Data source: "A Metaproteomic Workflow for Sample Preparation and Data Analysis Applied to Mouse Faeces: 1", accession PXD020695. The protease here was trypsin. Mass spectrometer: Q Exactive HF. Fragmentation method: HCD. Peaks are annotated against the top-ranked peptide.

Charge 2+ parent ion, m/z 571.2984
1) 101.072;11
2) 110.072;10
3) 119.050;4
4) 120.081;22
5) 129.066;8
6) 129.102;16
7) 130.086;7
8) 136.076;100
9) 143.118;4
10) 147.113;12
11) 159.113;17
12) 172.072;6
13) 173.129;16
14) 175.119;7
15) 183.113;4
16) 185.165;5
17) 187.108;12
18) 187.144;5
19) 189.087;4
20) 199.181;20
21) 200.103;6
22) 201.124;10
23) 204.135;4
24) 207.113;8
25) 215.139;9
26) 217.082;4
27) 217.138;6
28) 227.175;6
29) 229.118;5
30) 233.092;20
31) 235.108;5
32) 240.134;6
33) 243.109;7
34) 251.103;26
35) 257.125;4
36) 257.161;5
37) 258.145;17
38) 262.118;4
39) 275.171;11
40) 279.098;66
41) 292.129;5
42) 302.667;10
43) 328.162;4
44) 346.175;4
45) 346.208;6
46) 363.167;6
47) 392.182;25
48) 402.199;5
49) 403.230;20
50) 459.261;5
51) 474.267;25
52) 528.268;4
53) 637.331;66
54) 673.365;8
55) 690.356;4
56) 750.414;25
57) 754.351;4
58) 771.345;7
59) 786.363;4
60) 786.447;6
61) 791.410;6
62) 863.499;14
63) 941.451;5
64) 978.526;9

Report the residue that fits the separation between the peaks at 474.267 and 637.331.
The match is tyrosine (Y): gap 163.064, residue mass 163.063.

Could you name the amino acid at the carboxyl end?
That is lysine (K).

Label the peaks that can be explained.
147.113: y1
275.171: y2
346.208: y3
403.230: y4
474.267: y5
637.331: y6
750.414: y7
863.499: y8
978.526: y9
279.098: b2
392.182: b3
129.102: y1-H2O
130.086: y1-NH3
257.161: y2-H2O
258.145: y2-NH3
251.103: a2
129.066: internal-AG
199.181: internal-LI-CO
200.103: internal-AQ
201.124: internal-DL-CO
207.113: internal-YA-CO
227.175: internal-LI
229.118: internal-DL
235.108: internal-YA
257.125: internal-GAQ
292.129: internal-YAG
328.162: internal-AGAQ
363.167: internal-YAGA
101.072: imm Q
136.076: imm Y

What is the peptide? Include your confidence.
YDLIYAGAQK 0.99

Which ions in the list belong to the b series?
b2 and b3.

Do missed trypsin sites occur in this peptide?
It has none.

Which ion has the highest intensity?
The peak at m/z 136.076 is imm Y: the immonium ion of tyrosine.

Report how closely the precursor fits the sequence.
A theoretical m/z of 571.2980 puts the error at +0.6 ppm.